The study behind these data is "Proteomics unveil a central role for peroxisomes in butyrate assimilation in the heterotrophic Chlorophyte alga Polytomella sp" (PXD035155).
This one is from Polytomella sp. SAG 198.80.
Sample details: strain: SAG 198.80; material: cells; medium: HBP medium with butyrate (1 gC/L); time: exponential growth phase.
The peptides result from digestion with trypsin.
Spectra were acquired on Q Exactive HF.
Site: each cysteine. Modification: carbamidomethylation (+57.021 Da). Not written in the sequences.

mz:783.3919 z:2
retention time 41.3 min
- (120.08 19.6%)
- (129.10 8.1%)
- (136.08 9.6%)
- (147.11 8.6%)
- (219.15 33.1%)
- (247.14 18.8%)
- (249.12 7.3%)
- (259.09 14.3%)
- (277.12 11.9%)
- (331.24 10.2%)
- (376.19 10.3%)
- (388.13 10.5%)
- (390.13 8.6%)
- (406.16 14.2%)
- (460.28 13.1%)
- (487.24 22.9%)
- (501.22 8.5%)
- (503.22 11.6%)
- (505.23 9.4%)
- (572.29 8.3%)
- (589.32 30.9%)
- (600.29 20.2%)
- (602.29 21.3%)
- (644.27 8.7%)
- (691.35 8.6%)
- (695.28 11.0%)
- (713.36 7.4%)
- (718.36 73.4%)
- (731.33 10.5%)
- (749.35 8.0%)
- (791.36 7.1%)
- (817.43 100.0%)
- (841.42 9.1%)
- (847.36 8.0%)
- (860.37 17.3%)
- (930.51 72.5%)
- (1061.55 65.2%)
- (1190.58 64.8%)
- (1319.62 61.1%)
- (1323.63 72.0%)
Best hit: VFEEMLVEEEIAK
Probability correct: 99%
Modified residues: none | Calculated monoisotopic mass: 1564.7695 Da | Bonds covered: 10 of 12 | Protein match: Gamma carbonic anhydrase (PPAR00522_LOCUS14646, A0A7S0YK00) | Precursor neutral mass: 1564.769 Da | Residues whose order the peaks leave open: V1-F2, I11-A12
Marked peaks: y1 147.11 | y3 331.24 | y4 460.28 | y5 589.32 | y6 718.36 | y7 817.43 | y8 930.51 | y9 1061.55 | y10 1190.58 | y11 1319.62 | b2 247.14 | b3 376.19 | b4 505.23 | b6 749.35 | y1-18 129.10 | y5-17 572.29 | a2 219.15 | FE-28 internal 249.12 | EE internal 259.09 | FE internal 277.12 | EEE internal 388.13 | EEM internal 390.13 | FEE internal 406.16 | EEEI internal 501.22 | EEML internal 503.22 | Imm-F 120.08